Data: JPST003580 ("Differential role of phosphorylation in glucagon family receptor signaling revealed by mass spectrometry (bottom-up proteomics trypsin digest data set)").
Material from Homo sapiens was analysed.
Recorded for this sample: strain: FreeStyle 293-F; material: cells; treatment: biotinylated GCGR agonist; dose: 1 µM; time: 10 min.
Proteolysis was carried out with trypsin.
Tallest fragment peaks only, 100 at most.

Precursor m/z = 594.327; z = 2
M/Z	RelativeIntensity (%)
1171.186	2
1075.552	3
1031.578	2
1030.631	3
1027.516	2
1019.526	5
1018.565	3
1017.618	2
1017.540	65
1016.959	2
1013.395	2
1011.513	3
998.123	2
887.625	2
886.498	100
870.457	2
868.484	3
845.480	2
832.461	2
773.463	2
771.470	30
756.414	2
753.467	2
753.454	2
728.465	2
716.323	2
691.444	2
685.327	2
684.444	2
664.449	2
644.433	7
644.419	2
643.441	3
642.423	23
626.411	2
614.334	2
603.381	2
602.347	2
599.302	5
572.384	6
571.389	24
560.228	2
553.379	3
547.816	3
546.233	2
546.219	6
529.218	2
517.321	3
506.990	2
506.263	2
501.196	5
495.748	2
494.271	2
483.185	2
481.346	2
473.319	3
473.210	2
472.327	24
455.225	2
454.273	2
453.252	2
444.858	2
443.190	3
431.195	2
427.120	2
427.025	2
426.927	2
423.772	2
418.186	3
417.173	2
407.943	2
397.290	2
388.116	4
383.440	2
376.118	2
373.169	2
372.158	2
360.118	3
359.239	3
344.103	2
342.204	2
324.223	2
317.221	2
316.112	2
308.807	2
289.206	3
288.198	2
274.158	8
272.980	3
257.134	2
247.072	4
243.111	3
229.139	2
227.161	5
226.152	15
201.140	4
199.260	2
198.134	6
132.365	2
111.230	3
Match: [Carbamidomethyl]-LMDEAVLALR
Probability: 0.85
Other possibilities: none in contention
Theoretical neutral mass: 1186.6380 Da
Explained intensity: 58%
Backbone bonds with an ion: 8 of 9
From protein: Stalled ribosome sensor GCN1 (GCN1, Q92616)
Taxon: Homo sapiens
Peak annotations: y2 288.198, y3 359.239, y4 472.327, y5 571.389, y6 642.423, y7 771.470, y8 886.498, y9 1017.540, b3 417.173, b4 546.219, b6 716.323, y7-H2O 753.467, y8-H2O 868.484, a2 274.158, MD internal 247.072, DEA internal 316.112, MDE internal 376.118